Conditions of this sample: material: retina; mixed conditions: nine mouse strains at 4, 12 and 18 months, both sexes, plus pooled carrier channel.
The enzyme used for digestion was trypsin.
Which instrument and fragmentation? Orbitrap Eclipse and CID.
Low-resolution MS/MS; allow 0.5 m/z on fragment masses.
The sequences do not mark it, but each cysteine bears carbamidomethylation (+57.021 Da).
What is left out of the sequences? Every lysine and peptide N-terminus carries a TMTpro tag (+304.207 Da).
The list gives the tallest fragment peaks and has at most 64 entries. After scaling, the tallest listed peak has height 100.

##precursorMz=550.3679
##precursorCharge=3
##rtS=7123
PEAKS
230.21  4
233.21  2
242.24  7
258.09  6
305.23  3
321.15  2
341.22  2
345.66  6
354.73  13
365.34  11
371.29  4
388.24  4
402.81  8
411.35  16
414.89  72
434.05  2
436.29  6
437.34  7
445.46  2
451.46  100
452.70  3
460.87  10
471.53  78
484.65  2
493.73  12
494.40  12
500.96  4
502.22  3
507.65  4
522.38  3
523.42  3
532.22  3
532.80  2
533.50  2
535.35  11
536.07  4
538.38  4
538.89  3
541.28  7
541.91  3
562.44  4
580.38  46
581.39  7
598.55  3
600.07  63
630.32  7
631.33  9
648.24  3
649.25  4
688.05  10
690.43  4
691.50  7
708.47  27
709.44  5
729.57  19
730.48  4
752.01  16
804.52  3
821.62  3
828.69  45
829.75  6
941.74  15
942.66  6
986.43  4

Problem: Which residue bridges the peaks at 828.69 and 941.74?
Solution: The peaks are 113.05 apart, matching leucine or isoleucine (L/I) with residue mass 113.08.

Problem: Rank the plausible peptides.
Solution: ILVVVLQEK
Conf.: 99%

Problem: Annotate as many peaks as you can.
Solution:
  451.46 y1
  580.38 y2
  708.47 y3
  354.73 y3^2+
  821.62 y4
  411.35 y4^2+
  460.87 y5^2+
  729.57 b4
  365.34 b4^2+
  828.69 b5
  414.89 b5^2+
  941.74 b6
  471.53 b6^2+
  535.35 b7^2+
  600.07 b8^2+
  562.44 y2-H2O
  690.43 y3-H2O
  581.39 y2 iso1
  709.44 y3 iso1
  730.48 b4 iso1
  829.75 b5 iso1
  942.66 b6 iso1

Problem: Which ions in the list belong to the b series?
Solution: b4, b5, b6, b7 and b8.

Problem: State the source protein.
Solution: BCAS3 microtubule associated cell migration factor (Bcas3, Q8CCN5), residues 196 to 204.